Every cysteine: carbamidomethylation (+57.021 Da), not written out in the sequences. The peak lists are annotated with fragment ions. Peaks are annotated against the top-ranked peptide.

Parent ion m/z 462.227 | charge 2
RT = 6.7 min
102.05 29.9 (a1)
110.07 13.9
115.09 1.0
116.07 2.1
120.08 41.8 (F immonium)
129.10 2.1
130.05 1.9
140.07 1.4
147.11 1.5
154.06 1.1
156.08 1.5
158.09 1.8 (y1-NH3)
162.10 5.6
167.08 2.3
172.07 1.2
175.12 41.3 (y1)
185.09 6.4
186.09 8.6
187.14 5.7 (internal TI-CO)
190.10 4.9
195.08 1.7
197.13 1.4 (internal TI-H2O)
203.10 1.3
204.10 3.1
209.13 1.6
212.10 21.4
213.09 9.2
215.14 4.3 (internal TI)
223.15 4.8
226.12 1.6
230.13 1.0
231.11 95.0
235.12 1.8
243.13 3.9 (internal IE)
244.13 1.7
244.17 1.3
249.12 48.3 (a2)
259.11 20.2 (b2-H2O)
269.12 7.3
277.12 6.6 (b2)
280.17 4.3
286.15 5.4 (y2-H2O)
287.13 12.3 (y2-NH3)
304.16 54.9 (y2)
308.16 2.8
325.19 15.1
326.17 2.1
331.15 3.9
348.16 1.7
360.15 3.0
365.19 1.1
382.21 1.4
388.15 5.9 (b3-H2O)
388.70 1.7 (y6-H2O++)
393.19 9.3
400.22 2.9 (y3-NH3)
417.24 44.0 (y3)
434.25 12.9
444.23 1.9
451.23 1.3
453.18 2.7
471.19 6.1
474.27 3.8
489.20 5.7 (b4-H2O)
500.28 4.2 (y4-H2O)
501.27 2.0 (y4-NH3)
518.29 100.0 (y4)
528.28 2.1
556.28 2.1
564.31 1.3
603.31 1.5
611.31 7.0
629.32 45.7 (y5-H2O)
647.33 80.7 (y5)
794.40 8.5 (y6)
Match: EFETIER, probability 0.99
Mods: none; Elemental formula: C40H62N10O15; Monoisotopic mass: 922.4396 Da; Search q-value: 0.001; Observed mass: 922.439 Da

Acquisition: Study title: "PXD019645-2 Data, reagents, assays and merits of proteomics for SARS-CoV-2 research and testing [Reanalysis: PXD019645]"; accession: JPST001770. Peptides were generated by digestion with trypsin. MS used: Orbitrap Fusion Lumos.